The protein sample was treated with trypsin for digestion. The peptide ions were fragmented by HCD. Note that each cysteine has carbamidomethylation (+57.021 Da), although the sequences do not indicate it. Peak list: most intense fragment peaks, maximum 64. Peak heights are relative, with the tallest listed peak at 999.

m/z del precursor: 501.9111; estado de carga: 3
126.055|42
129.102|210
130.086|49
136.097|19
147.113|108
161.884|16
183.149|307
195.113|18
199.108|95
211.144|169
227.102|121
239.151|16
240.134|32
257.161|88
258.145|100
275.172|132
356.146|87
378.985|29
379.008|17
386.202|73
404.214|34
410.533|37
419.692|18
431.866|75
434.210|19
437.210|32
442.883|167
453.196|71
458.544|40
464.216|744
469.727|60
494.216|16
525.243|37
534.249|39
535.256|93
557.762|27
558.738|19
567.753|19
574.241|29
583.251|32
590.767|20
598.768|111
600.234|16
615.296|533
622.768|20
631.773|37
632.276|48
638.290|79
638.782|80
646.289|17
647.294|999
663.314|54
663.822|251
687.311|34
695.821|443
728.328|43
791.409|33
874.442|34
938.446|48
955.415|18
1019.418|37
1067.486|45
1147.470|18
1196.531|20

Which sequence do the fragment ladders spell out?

For precursor m/z 501.9111 and charge 3+: neutral mass 1502.711 Da.

Reading the y ions from the C-terminus, with water plus a proton (19.018) as the start:
y1 147.113: +128.095 = K
y2 275.172: +128.059 = Q
y3 404.214: +129.042 = E
y4 535.256: +131.042 = M
y5 663.314: +128.058 = Q
y6 791.409: +128.095 = K
y7 938.446: +147.037 = M(+15.99)
y8 1067.486: +129.040 = E
y9 1196.531: +129.045 = E
Final y -> MH+: 307.19 = a gap of unknown composition

That gives {307.19}EEM(ox)KQMEQK; these steps do not settle the rest.

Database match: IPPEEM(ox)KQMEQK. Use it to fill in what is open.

IPP weighs 307.190, for the gap of 307.19.
The whole peptide comes to 1502.711 Da, against 1502.711 measured.

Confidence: secure, 99%
Identified fragments: 147.113 is y1 +K; 275.172 is y2 +Q; 404.214 is y3 +E; 535.256 is y4 +M; 663.314 is y5 +Q; 791.409 is y6 +K; 938.446 is y7 +M(ox); 469.727 is y7++; 1067.486 is y8 +E; 534.249 is y8++; 1196.531 is y9 +E; 598.768 is y9++; 647.294 is y10++ +P; 431.866 is y10+++; 695.821 is y11++ +P; 464.216 is y11+++; 211.144 is b2 +IP; 129.102 is y1-H2O; 130.086 is y1-NH3; 257.161 is y2-H2O; 258.145 is y2-NH3; 386.202 is y3-H2O; 646.289 is y5-NH3; 874.442 is y7-CH4SO; 525.243 is y8-H2O++; 615.296 is y10-CH4SO++; 638.290 is y10-H2O++; 638.782 is y10-NH3++; 663.822 is y11-CH4SO++; 687.311 is y11-NH3++; 183.149 is a2; 195.113 is int(PP); 199.108 is int(PE-CO); 227.102 is int(PE); 356.146 is int(PEE); 453.196 is int(PPEE); 600.234 is int(PPEEM(ox)); 728.328 is int(PPEEM(ox)K)